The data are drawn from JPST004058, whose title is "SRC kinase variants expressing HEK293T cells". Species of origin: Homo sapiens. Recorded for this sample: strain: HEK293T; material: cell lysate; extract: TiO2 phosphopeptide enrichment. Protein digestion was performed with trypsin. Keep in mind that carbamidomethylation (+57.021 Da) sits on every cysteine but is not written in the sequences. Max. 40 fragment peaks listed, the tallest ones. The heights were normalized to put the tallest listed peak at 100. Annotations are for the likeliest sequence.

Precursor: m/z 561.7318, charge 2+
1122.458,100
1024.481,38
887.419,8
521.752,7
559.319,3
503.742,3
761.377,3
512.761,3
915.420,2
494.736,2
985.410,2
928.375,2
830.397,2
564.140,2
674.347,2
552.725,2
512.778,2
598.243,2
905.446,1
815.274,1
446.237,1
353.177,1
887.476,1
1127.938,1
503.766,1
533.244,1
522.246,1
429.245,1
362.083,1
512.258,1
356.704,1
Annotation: 362.08 -> b3, 446.24 -> y4, 552.73 -> precursor-H2O++, 559.32 -> y5, 564.14 -> b5, 674.35 -> y6, 761.38 -> y7, 830.40 -> y8-H3PO4, 887.42 -> y9-H3PO4, 928.38 -> y8, 985.41 -> y9, 1122.46 -> precursor
Sequence: HGS(+79.97)SDISSPR - 0.90
Mods: phosphorylation on S3; Monoisotopic mass: 1121.4503 Da; Matched intensity: 64%; Bond coverage: 6 of 9; Species: Homo sapiens; Measured neutral mass: 1121.449 Da; Residues whose order the peaks leave open: S7-R10